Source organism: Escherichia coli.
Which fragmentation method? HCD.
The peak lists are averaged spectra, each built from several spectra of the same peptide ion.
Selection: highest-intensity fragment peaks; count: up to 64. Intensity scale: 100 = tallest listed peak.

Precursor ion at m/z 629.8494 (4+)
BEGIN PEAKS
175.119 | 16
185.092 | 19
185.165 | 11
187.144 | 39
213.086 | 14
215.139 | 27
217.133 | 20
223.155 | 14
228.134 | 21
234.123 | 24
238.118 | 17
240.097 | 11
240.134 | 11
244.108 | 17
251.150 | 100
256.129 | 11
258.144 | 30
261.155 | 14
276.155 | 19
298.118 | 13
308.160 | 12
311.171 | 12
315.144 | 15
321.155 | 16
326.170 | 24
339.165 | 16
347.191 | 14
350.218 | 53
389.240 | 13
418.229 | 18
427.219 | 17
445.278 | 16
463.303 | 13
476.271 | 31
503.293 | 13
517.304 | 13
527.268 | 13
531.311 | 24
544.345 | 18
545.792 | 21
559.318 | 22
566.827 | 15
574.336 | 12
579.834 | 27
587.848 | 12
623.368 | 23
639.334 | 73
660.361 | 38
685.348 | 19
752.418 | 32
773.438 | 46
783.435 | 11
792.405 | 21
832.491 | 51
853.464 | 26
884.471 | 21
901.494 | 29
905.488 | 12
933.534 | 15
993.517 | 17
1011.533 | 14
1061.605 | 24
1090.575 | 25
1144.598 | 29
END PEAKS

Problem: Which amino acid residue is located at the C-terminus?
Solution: K, that is, lysine.

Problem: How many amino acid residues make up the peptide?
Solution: 23 amino acid residues.

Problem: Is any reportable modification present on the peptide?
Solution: No modifications to list.

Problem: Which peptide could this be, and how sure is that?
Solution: {"LHVLGKGEQVLAYPGTTLYSLEK": "very high"}

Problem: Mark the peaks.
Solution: 187.144 -> internal TL-CO | 215.139 -> internal TL | 223.155 -> a2 | 228.134 -> internal QV | 238.118 -> internal PGT-H2O | 251.150 -> b2 | 256.129 -> internal PGT | 258.144 -> y2-H2O | 276.155 -> y2 | 350.218 -> b3 | 389.240 -> y3 | 418.229 -> y7-H2O(2+) | 463.303 -> b4 | 476.271 -> y4 | 531.311 -> b10(2+) | 545.792 -> y10-H2O(2+) | 587.848 -> b11(2+) | 623.368 -> b12(2+) | 639.334 -> y5 | 752.418 -> y6 | 853.464 -> y7 | 993.517 -> y9-H2O | 1011.533 -> y9 | 1061.605 -> b10 | 1090.575 -> y10-H2O

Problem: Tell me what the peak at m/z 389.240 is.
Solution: The ion at m/z 389.240 is y3, corresponding to the last 3 residues (LEK), charge 1+.

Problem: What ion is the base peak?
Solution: The peak at m/z 251.150 is assigned to b2, which represents the first 2 residues (LH), charge 1+.

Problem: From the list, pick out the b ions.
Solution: b2, b3, b4, b10, b11 and b12.

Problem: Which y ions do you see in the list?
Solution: y2, y3, y4, y5, y6, y7 and y9.